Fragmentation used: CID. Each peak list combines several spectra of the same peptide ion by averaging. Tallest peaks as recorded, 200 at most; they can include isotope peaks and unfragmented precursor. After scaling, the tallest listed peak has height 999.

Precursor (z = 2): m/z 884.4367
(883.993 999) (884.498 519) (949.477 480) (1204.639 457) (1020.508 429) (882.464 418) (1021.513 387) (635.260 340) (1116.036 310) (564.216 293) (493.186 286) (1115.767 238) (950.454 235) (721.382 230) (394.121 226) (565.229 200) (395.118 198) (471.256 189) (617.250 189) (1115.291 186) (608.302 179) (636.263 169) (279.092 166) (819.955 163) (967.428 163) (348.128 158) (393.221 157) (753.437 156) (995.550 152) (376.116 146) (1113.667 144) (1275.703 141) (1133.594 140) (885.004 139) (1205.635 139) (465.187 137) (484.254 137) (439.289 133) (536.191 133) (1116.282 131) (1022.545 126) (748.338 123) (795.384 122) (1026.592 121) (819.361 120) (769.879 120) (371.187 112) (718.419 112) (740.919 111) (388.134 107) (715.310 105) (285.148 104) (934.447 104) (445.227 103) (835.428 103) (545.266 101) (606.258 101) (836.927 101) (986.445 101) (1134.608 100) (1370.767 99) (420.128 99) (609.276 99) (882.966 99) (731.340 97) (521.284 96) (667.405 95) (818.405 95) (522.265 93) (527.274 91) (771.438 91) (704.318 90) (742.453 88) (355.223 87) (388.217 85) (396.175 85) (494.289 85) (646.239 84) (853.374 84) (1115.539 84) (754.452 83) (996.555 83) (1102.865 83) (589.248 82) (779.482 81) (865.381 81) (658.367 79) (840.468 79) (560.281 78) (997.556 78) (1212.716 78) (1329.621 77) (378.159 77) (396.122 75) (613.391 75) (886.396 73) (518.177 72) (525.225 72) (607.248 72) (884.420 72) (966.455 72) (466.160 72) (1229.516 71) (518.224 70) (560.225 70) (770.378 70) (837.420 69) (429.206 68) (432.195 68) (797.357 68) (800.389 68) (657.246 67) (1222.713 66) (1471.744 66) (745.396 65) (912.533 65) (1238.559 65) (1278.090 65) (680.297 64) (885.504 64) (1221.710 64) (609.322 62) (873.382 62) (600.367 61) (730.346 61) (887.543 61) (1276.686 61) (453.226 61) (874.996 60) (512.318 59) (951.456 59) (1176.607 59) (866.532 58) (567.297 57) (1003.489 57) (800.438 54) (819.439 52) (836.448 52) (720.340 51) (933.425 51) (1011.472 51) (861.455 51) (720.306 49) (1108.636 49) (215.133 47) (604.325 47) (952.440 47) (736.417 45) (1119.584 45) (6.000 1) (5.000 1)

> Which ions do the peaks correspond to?
y(3)+ +AFR 393.221
y(4)+ +Q 521.284
y(5)+ +S 608.302
y(6)+ +L 721.382
y(7)+ +N 835.428
y(8)+ +N 949.477
y(9)+ +A 1020.508
y(10)+ +L 1133.594
y(10)++ 567.297
y(11)+ +A 1204.639
y(12)+ +A 1275.703
y(14)++ +DV 745.396
b(2)+ +DY 279.092
b(3)+ +D 394.121
b(4)+ +V 493.186
b(5)+ +A 564.216
b(6)+ +A 635.260
b(7)+ +L 748.338
b(8)+ +A 819.361
b(9)+ +N 933.425
y(7)-NH3+ 818.405
y(9)-NH3+ 1003.489
y(14)-H2O+ 1471.744
b(3)-H2O+ 376.116
b(6)-H2O+ 617.250
b(7)-H2O+ 730.346
a(4)+ 465.187
a(7)+ 720.340
parent++ 884.420
int YDV 378.159
int NNLS 429.206
b(5)+ isotope 565.229
b(6)+ isotope 636.263
y(9)+ isotope 1021.513
y(10)+ isotope 1134.608
y(11)+ isotope 1205.635
y(12)+ isotope 1276.686

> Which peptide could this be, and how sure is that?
{"DYDVAALANNLSQAFR": "very high"}

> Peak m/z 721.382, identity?
m/z 721.382 = y(6)+; the last 6 residues (LSQAFR), charge 1+.

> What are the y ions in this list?
y3, y4, y5, y6, y7, y8, y9, y10, y11, y12 and y14.

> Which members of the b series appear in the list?
b2, b3, b4, b5, b6, b7, b8 and b9.